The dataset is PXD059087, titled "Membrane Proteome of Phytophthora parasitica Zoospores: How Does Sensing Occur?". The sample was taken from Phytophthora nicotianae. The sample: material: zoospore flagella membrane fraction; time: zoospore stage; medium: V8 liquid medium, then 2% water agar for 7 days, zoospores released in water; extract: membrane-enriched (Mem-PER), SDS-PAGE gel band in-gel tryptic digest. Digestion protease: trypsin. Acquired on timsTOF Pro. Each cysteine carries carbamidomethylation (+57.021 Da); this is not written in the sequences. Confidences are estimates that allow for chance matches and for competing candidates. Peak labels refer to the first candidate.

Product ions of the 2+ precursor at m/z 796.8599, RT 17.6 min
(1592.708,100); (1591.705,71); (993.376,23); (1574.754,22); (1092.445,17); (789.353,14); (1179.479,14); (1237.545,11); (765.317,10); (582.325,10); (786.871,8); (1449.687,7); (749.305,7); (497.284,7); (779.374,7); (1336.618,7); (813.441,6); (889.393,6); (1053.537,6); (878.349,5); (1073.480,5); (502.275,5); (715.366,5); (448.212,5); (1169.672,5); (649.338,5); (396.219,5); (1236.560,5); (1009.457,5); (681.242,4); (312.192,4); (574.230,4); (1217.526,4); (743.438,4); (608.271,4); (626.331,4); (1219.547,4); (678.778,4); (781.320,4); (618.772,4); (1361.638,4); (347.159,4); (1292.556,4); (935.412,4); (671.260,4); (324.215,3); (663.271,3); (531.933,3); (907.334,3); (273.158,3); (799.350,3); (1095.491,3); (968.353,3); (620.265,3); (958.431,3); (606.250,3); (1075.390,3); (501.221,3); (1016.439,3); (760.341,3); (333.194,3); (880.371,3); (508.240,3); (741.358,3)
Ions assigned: [(396.219, "b5-H2O+"), (448.212, "y4+"), (582.325, "b7-H2O+"), (620.265, "y6+"), (715.366, "b8+"), (749.305, "y7+"), (878.349, "y8+"), (993.376, "y9+"), (1092.445, "y10+"), (1179.479, "y11+"), (1292.556, "y12+"), (1592.708, "precursor+")]
Likeliest peptide: GGSVLSVDEEGDDGTR
Estimated probability: 99%
Modifications: none
Calculated mass: 1591.6962 Da
Intensity explained: 38%
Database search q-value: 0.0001